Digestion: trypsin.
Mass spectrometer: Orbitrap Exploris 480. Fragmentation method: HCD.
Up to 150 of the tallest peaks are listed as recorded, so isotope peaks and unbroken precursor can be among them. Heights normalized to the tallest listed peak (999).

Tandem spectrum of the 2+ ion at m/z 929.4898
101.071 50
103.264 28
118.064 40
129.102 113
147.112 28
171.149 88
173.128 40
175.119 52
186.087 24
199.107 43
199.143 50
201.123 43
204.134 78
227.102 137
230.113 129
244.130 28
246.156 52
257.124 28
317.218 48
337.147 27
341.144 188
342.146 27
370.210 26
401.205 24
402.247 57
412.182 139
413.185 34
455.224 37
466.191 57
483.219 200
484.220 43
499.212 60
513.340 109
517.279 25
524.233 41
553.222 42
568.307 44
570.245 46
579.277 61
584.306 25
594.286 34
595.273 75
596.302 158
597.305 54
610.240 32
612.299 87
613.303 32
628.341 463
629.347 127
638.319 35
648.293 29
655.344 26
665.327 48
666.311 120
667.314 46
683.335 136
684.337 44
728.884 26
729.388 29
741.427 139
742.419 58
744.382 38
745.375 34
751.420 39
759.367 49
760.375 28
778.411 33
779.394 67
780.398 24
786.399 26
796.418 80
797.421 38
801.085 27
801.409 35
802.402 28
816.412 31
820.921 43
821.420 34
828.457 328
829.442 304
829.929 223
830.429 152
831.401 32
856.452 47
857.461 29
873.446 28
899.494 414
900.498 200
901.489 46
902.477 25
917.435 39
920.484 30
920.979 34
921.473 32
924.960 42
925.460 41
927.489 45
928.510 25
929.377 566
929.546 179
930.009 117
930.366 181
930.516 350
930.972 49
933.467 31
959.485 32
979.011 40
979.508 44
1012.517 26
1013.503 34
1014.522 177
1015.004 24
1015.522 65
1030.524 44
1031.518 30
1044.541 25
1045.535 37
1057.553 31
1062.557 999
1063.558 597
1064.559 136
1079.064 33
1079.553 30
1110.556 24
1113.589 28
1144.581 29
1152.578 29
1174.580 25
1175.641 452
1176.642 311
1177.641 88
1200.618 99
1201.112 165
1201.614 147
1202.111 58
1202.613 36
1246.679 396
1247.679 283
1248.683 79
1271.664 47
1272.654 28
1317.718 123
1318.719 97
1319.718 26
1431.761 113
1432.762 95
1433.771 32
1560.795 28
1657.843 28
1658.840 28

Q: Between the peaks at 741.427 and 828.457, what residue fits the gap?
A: The match is serine (S): gap 87.030, residue mass 87.032.

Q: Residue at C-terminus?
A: R, arginine.

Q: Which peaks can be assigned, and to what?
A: 175.119 [y1 +R], 246.156 [y2 +A], 402.247 [y4 +GV], 628.341 [y6 +PE], 741.427 [y7 +L], 828.457 [y8 +S], 899.494 [y9 +A], 1062.557 [y10 +Y], 1175.641 [y11 +I], 1246.679 [y12 +A], 1317.718 [y13 +A], 1431.761 [y14 +N], 1560.795 [y15 +E], 1657.843 [y16 +P], 201.123 [b2 +LS], 612.299 [b6], 683.335 [b7 +A], 796.418 [b8 +I], 959.485 [b9 +Y], 1030.524 [b10 +A], 1044.541 [y10-18], 1045.535 [y10-17], 820.921 [y16-17^2], 524.233 [b5-17], 594.286 [b6-18], 595.273 [b6-17], 665.327 [b7-18], 666.311 [b7-17], 778.411 [b8-18], 779.394 [b8-17], 1012.517 [b10-18], 1013.503 [b10-17], 173.128 [a2], 584.306 [a6], 655.344 [a7], 920.484 [precursor-18^2], 186.087 [int. NA], 199.107 [int. PE-28], 227.102 [int. PE], 257.124 [int. NAA], 341.144 [int. PEN], 370.210 [int. NAAI], 412.182 [int. PENA], 483.219 [int. PENAA], 596.302 [int. PENAAI], 342.146 [int. PEN isotope], 413.185 [int. PENA isotope], 484.220 [int. PENAA isotope], 597.305 [int. PENAAI isotope], 613.303 [b6 isotope], 629.347 [y6 isotope], 667.314 [b7-17 isotope], 684.337 [b7 isotope], 780.398 [b8-17 isotope], 797.421 [b8 isotope], 821.420 [y16-17^2 isotope], 900.498 [y9 isotope], 920.979 [precursor-18^2 isotope], 921.473 [precursor-18^2 2nd isotope], 1031.518 [b10 isotope], 1063.558 [y10 isotope], 1064.559 [y10 2nd isotope], 1176.642 [y11 isotope], 1177.641 [y11 2nd isotope], 1247.679 [y12 isotope], 1248.683 [y12 2nd isotope], 1318.719 [y13 isotope], 1319.718 [y13 2nd isotope], 1432.762 [y14 isotope], 1433.771 [y14 2nd isotope], 1658.840 [y16 isotope]

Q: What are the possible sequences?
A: LSPENAAIYASLPEGVAR
Confidence in the match: 99%
Also possible: none close

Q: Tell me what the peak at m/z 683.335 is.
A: The peak at m/z 683.335 is the ion b7, which here means the first 7 residues (LSPENAA), charge 1+.

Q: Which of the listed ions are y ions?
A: y1, y2, y4, y6, y7, y8, y9, y10, y11, y12, y13, y14, y15 and y16.

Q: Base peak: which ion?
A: Ion: y10. m/z: 1062.557. Corresponds to the last 10 residues (YASLPEGVAR), charge 1+.

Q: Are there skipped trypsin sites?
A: Count: 0.